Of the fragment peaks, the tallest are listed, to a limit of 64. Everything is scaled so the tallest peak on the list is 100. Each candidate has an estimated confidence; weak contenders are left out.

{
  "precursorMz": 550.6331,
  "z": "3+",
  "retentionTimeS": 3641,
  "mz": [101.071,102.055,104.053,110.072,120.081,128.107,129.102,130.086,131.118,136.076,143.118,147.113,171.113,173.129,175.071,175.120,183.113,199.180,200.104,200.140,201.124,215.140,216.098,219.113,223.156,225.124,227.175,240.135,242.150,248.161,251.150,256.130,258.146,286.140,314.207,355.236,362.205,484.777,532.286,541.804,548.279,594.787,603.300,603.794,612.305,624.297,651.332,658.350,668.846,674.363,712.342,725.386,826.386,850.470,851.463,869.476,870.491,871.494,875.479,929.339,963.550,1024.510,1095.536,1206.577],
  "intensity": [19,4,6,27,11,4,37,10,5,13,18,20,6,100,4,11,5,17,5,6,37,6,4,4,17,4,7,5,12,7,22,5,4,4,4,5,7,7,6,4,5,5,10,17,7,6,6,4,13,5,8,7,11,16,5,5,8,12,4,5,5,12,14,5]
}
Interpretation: TVILQAGTNKFDSQK
Chance of being right: 0.99
Elemental formula: C72H120N20O24
Backbone bonds with an ion: 8 of 14
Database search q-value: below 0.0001
Order not shown by the fragments: T1-V2, G7-K10, F11-D12, S13-Q14
Labelled peaks: Q immonium (101.071), F immonium (120.081), y1-H2O (129.102), y1-NH3 (130.086), y1 (147.113), a2 (173.129), b2-H2O (183.113), int(IL-CO) (199.180), int(QA) (200.104), b2 (201.124), int(TN) (216.098), int(IL) (227.175), int(LQ) (242.150), y2-NH3 (258.146), b3 (314.207), int(ILQ) (355.236), y3 (362.205), y10++ (548.279), y11-H2O++ (603.300), y11-NH3++ (603.794), y11++ (612.305), y5 (624.297), y12++ (668.846), y13++ (725.386), y9 (1024.510), y10 (1095.536), y11-NH3 (1206.577)

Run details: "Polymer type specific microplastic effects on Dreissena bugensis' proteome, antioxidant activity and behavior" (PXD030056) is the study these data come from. The analysed material came from Dreissena rostriformis bugensis. Quagga mussels (Dreissena bugensis) were exposed for nine days to microplastic particles of polyamide, polyethylene terephthalate, polystyrene or polylactic acid, or to ground mussel shell as a natural particle control. Behaviour, antioxidant enzyme activity and the digestive gland proteome were compared between exposure groups. Sample details: material: digestive gland. Digestion enzyme: trypsin. The mass spectrometer was Q Exactive HF-X.